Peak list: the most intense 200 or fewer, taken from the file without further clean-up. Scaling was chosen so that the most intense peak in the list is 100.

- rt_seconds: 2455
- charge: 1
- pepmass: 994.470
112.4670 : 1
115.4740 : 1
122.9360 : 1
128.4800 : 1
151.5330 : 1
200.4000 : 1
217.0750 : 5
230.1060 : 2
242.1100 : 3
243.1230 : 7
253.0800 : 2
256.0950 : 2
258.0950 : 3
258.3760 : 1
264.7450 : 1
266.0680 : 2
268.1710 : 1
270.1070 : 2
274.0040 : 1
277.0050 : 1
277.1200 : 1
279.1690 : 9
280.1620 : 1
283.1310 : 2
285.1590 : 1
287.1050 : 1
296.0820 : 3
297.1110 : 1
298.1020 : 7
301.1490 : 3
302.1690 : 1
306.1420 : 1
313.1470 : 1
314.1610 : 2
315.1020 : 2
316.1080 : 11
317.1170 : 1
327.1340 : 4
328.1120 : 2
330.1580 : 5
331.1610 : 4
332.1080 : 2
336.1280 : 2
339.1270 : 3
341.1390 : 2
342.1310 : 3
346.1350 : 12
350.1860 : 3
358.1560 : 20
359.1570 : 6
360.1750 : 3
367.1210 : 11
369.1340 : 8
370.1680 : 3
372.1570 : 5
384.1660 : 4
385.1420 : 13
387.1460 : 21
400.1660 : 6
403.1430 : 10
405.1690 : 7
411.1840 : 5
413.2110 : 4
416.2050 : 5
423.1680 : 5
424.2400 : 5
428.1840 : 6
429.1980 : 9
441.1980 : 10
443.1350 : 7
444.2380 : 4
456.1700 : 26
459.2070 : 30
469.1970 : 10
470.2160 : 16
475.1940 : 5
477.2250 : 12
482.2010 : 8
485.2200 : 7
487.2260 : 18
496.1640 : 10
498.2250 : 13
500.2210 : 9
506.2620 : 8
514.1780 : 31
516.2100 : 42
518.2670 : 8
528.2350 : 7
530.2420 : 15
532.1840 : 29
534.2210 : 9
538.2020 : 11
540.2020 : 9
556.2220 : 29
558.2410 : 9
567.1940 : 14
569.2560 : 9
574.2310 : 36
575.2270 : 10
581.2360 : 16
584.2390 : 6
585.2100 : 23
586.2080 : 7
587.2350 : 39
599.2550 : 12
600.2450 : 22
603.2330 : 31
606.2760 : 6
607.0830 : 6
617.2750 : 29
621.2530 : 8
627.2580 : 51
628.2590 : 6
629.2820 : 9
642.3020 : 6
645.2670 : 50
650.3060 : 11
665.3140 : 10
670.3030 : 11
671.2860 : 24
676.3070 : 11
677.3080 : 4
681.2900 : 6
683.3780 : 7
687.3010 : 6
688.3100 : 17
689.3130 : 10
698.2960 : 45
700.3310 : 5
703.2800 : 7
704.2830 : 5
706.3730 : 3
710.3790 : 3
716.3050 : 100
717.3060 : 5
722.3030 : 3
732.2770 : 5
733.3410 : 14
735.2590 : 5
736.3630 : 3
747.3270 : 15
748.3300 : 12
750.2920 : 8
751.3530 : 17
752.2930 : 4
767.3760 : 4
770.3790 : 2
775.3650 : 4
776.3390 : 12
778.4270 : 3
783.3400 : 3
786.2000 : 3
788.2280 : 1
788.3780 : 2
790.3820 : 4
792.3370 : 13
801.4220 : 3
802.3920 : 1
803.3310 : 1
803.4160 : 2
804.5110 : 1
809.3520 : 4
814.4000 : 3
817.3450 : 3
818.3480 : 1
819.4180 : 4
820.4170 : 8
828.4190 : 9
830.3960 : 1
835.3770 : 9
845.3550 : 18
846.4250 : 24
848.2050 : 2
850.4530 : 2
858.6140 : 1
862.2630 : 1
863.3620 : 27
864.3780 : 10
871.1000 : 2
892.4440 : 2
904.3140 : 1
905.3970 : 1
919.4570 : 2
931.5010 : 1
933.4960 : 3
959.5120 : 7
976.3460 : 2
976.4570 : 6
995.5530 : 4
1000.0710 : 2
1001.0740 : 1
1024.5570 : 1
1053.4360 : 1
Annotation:
279.1690,y2 +FL
665.3140,y6
217.0750,b2 +SE
330.1580,b3 +I
459.2070,b4 +E
574.2310,b5 +D
645.2670,b6 +A
716.3050,b7 +A
863.3620,b8 +F
518.2670,y5-18
441.1980,b4-18
556.2220,b5-18
627.2580,b6-18
698.2960,b7-18
845.3550,b8-18
302.1690,a3
617.2750,a6
688.3100,a7
835.3770,a8
976.4570,parent-18
298.1020,EDA-18 internal
316.1080,EDA internal
358.1560,IED internal
387.1460,EDAA internal
405.1690,DAAF internal
429.1980,IEDA internal
317.1170,EDA internal iso1
359.1570,IED internal iso1
575.2270,b5 iso1
628.2590,b6-18 iso1
689.3130,a7 iso1
717.3060,b7 iso1
864.3780,b8 iso1
Peptide: SEIEDAAFL (confidence 99%)
Mods: none
Calculated monoisotopic mass: 993.4655 Da
Explained intensity: 37%
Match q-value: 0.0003
Neutral mass: 993.463 Da

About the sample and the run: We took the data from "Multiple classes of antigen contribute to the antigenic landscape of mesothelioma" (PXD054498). Species: Homo sapiens. Sample conditions: material: pleural effusion cells; clinical group: epithelioid malignant pleural mesothelioma; extract: HLA class I peptides (W6/32 immunoprecipitation). Digestion enzyme: none used. The peptides were measured on Bruker Daltonics timsTOF series.